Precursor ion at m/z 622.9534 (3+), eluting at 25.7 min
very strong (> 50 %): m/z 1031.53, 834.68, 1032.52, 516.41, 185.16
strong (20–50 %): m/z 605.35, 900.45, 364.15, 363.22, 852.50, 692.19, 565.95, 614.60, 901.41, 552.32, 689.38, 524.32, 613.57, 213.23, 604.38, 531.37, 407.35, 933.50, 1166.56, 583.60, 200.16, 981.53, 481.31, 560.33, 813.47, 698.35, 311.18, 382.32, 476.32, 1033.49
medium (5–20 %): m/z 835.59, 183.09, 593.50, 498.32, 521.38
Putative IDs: {"AQGDLSENAEYEAAKDR": "very likely"}
Modified residues: none
Formula: C76H119N23O32
Calculated monoisotopic mass: 1865.8391 Da
Error: -0.4 ppm
Intensity explained: 26%
Precursor neutral mass: 1865.838 Da
Residues whose order the peaks leave open: A1-Q2, G3-L5, S6-E7, N8-A9, A13-R17
Fragment matches: 834.68 (y15++) | 852.50 (y7) | 692.19 (y12++) | 689.38 (y6) | 1166.56 (y10) | 583.60 (y10++) | 200.16 (b2) | 981.53 (y8) | 560.33 (y5) | 183.09 (b2-NH3) | 593.50 (y16-H2O+++)

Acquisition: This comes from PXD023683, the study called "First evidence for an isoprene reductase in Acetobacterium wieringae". Conditions of this sample: organism: enrichment culture (Acetobacterium wieringae and Comamonas sp.); material: cells; medium: H2/bicarbonate minimal medium; treatment: no isoprene; time: 10 days. Peptides were generated by digestion with trypsin. The measurements used Orbitrap Fusion Lumos as the mass spectrometer and HCD for fragmentation. Fragments were measured at unit resolution, so match them within 0.5 m/z.